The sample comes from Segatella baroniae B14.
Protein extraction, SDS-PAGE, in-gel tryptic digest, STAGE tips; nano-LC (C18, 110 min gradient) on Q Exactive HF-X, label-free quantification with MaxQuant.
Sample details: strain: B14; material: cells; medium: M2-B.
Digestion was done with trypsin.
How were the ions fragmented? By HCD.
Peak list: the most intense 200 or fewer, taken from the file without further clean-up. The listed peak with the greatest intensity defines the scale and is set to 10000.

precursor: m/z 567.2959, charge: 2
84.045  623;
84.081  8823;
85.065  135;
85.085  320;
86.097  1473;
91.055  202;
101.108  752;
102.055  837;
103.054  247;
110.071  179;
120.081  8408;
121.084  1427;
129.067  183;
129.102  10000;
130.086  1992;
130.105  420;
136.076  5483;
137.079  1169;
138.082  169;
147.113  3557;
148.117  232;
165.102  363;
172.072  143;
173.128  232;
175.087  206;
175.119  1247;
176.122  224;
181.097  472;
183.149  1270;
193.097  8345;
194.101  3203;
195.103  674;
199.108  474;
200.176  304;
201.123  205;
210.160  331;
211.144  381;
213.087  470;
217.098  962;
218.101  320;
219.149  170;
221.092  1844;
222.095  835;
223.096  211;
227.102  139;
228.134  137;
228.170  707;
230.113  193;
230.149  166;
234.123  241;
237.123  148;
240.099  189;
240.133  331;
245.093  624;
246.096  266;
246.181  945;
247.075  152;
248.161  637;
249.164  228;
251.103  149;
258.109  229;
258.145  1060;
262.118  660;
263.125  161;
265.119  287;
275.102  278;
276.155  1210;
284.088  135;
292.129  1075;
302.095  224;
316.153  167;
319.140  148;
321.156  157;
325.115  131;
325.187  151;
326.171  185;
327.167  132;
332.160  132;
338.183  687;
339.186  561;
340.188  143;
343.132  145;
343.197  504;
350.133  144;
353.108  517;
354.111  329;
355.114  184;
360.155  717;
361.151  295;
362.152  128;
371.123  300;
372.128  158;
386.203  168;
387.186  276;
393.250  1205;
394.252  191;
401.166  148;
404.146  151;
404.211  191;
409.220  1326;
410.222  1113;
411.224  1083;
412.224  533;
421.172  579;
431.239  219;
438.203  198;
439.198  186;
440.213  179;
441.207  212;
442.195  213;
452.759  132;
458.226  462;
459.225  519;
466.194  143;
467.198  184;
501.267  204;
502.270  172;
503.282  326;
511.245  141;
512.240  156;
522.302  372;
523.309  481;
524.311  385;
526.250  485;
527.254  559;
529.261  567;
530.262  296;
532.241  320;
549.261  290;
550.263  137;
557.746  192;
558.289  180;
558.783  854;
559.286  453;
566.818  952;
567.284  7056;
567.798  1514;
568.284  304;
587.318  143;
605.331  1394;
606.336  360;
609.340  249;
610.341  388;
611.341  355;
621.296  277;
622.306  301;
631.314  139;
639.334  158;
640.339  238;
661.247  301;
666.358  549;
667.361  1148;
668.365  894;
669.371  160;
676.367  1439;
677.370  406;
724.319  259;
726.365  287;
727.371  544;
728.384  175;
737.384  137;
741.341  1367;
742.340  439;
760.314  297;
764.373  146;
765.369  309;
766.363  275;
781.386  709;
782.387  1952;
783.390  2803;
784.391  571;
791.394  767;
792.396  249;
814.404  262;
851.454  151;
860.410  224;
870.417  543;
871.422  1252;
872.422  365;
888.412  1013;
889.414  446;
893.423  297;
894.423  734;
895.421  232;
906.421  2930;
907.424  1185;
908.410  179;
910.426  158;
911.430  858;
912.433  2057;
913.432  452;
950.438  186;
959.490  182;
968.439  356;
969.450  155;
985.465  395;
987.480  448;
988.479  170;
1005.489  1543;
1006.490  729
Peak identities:
* 147.113 = y(1) +K
* 246.181 = y(2) +V
* 393.250 = y(3) +F
* 605.331 = y(5) +PD
* 676.367 = y(6) +A
* 791.394 = y(7) +D
* 906.421 = y(8) +D
* 1005.489 = y(9) +V
* 228.170 = b(2) +KV
* 343.197 = b(3) +D
* 458.226 = b(4) +D
* 529.261 = b(5) +A
* 741.341 = b(7) +PD
* 888.412 = b(8) +F
* 987.480 = b(9) +V
* 129.102 = y(1)-H2O
* 130.086 = y(1)-NH3
* 587.318 = y(5)-H2O
* 210.160 = b(2)-H2O
* 211.144 = b(2)-NH3
* 325.187 = b(3)-H2O
* 326.171 = b(3)-NH3
* 440.213 = b(4)-H2O
* 512.240 = b(5)-NH3
* 724.319 = b(7)-NH3
* 101.108 = a(1)
* 200.176 = a(2)
* 501.267 = a(5)
* 860.410 = a(8)
* 959.490 = a(9)
* 558.289 = precursor-H2O++
* 558.783 = precursor-NH3++
* 360.155 = internal PDF
* 401.166 = internal VDDA
* 459.225 = internal PDFV
* 84.081 = immonium K-NH3
* 120.081 = immonium F
* 85.085 = immonium K-NH3 M+1
* 121.084 = immonium F M+1
* 130.105 = y(1)-H2O M+1
* 148.117 = y(1) M+1
* 394.252 = y(3) M+1
* 530.262 = b(5) M+1
* 559.286 = precursor-NH3++ M+1
* 606.336 = y(5) M+1
* 677.370 = y(6) M+1
* 742.340 = b(7) M+1
* 792.396 = y(7) M+1
* 889.414 = b(8) M+1
* 907.424 = y(8) M+1
* 988.479 = b(9) M+1
* 1006.490 = y(9) M+1
Matches:
1. KVDDAPDFVK: 99%
Elemental formula: C51H80N12O17
Theoretical neutral mass: 1132.5764 Da
Backbone bonds with an ion: 8 of 9
Protein: Pyruvate:ferredoxin (Flavodoxin) oxidoreductase (nifJ, D8DWJ0)
Residues: 630-639
Taxon: Segatella baroniae
Probably mixed in: FNGSSIDYTK (2+, m/z 566.27): y(2) 248.161, b(2) 262.118, b(3) 319.140, y(3) 411.224, y(4) 526.250, y(5) 639.334, y(6) 726.365, y(8) 870.417